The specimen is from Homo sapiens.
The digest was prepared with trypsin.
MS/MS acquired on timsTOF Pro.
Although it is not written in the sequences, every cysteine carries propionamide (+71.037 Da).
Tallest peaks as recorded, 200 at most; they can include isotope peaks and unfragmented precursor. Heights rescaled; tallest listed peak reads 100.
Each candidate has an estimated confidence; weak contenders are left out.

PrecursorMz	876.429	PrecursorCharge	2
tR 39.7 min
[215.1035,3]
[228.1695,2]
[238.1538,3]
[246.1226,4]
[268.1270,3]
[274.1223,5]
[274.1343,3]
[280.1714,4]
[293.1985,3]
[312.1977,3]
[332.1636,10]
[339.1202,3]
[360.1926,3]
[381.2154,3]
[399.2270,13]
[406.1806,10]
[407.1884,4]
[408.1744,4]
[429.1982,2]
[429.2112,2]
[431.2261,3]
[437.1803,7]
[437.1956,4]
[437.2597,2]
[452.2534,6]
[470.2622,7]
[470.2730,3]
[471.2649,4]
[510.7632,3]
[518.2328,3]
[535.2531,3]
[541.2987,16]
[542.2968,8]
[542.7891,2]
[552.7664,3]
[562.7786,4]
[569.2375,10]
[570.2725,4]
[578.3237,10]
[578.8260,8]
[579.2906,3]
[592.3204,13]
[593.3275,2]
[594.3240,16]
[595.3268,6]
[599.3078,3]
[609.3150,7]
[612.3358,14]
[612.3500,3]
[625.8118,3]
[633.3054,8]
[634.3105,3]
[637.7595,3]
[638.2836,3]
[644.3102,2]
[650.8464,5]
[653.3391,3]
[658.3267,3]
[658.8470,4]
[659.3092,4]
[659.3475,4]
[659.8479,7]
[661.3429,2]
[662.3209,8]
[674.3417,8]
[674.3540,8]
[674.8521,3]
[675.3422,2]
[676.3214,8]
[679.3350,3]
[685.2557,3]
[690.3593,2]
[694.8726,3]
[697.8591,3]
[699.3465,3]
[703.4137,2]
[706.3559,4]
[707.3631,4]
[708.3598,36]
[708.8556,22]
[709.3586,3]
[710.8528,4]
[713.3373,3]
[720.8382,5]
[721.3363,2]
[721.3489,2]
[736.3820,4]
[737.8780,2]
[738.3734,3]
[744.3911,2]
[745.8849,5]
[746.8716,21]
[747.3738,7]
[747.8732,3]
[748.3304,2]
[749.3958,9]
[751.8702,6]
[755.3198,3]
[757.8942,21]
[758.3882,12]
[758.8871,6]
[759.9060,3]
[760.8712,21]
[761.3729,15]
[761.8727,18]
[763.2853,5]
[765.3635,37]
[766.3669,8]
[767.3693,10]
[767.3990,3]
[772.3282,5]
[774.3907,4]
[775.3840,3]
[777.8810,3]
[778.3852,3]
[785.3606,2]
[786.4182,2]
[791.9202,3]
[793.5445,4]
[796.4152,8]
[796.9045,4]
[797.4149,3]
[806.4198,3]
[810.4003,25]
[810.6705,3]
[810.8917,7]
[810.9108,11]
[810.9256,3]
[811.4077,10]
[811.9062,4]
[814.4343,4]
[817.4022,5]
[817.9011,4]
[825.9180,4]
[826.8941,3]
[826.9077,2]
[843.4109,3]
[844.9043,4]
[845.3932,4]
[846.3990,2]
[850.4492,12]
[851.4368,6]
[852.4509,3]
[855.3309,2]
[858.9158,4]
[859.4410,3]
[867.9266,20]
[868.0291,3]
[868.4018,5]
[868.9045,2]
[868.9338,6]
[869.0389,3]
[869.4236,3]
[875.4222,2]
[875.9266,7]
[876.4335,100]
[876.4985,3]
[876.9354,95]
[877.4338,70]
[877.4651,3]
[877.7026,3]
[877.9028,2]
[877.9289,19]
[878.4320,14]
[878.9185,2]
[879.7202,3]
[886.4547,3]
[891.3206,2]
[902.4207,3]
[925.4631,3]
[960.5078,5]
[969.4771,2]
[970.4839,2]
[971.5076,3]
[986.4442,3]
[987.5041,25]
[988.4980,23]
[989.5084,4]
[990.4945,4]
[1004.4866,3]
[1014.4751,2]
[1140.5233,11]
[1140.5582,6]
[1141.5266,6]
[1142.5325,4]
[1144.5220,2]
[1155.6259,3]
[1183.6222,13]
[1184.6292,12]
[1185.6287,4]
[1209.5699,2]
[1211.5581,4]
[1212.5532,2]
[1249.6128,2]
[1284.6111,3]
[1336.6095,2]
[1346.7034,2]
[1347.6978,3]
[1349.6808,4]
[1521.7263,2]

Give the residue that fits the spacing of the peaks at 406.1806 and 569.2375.
Measured gap 163.0569 versus residue mass 163.0633: a match to tyrosine (Y).

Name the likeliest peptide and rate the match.
TPLSAAAHTHPVYCVN, probability 0.99

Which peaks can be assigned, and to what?
precursor++ 876.4335
precursor++ M+1 876.9354
precursor++ M+2 877.4338
y6 765.3635
b10 987.5041
b15++ 810.4003
b14++ 760.8712
precursor-NH3++ 867.9266
b14++ M+2 761.8727
b6 541.2987
b7-H2O 594.3240
b14++ M+1 761.3729
b7 612.3358
b12++ 592.3204
b12 1183.6222
b4 399.2270
b12 M+1 1184.6292
b9 850.4492
y9 1140.5233
y4 569.2375
y3 406.1806
b8 749.3958
y6 M+1 766.3669
internal PVYCV 633.3054
b6 M+1 542.2968
b5 470.2622
b7-H2O M+1 595.3268
b5-H2O 452.2534
y9 M+1 1141.5266
b14-H2O++ 751.8702
internal CV 274.1223
y13++ 720.8382
y15-NH3++ 817.4022
b5 M+1 471.2649
y15++ 825.9180
y15-NH3++ M+1 817.9011
y10 1211.5581
y9 M+2 1142.5325
b12 M+2 1185.6287
y2-NH3 215.1035
y8-NH3 986.4442
internal PVY 360.1926
y7 902.4207
b4-H2O 381.2154
b13 M+1 1347.6978
internal PVYCV M+1 634.3105
a12 1155.6259
b3 312.1977
b11++ 542.7891
b13 1346.7034
y13++ M+1 721.3363
y10 M+1 1212.5532
y6-NH3 748.3304
y12-NH3 1336.6095

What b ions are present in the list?
b3, b4, b5, b6, b7, b8, b9, b10, b11, b12, b13, b14 and b15.